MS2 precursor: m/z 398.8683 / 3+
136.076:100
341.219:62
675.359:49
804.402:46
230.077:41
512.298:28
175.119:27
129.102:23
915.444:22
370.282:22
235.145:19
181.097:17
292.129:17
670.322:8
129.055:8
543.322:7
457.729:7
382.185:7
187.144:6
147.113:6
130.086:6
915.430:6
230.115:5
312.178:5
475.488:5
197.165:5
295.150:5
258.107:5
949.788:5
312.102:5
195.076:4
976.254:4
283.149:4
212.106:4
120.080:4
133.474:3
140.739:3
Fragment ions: y1 +R (175.119), y2 +H (312.178), y4 +IS (512.298), y5 +Y (675.359), y6 +E (804.402), y2-NH3 (295.150), y3-NH3 (382.185), y7-NH3 (915.430), y7-H2O++ (457.729), a2 (235.145), QE-CO internal (230.115), QE internal (258.107), YQ internal (292.129), imm Y (136.076)
Top hit: VYQEYISHR
Confidence in the match: almost certain
Modifications: none; Error: +0.1 ppm; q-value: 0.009; Neutral mass: 1193.583 Da

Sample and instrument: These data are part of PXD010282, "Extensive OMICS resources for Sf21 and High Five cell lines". Organisms in this study: Spodoptera frugiperda and Trichoplusia ni. The digestion used trypsin. Processing: isotope clusters collapsed and converted to charge 1; other peaks left as measured.